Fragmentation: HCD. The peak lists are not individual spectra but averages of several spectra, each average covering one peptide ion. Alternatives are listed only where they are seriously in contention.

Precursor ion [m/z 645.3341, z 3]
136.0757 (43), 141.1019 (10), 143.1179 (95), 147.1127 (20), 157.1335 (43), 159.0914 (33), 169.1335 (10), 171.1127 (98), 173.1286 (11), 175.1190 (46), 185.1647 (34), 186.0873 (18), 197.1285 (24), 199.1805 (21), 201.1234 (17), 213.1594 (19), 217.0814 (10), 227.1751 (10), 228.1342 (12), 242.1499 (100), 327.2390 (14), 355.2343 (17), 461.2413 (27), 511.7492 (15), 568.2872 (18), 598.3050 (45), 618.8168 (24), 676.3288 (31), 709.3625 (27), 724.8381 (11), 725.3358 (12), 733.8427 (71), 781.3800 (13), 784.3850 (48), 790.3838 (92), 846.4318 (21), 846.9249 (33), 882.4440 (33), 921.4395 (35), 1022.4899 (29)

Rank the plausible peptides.
1. GLALLDDTLTHWHTNAR	very strong, 99%

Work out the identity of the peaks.
242.15 is b3; 171.11 is b2; 143.12 is a2; 790.38 is y13²⁺; 733.84 is y12²⁺; 784.39 is y6; 175.12 is y1; 598.31 is y5; 921.44 is y7; 846.92 is y14²⁺; 882.44 is y15²⁺; 159.09 is immonium W; 676.33 is y11²⁺; 1022.49 is y8; 461.24 is y4; 618.82 is y10²⁺; 199.18 is int LL-CO; 186.09 is int NA; 568.29 is y9²⁺; 355.23 is b4; 511.75 is y8²⁺; 327.24 is a4; 725.34 is y12-NH3²⁺; 724.84 is y12-H2O²⁺; 227.18 is int LL; 217.08 is int DT

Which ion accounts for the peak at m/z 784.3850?
m/z 784.3850 is due to y6, that is, the last 6 residues (WHTNAR), charge 1+.

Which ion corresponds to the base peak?
The m/z 242.1499 peak is b3, meaning the first 3 residues (GLA), charge 1+.

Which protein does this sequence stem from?
Uncharacterized protein YbaP (ybaP, P77301), residues 175 to 191.

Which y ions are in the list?
y1, y4, y5, y6, y7, y8, y9, y10, y11, y12, y13, y14 and y15.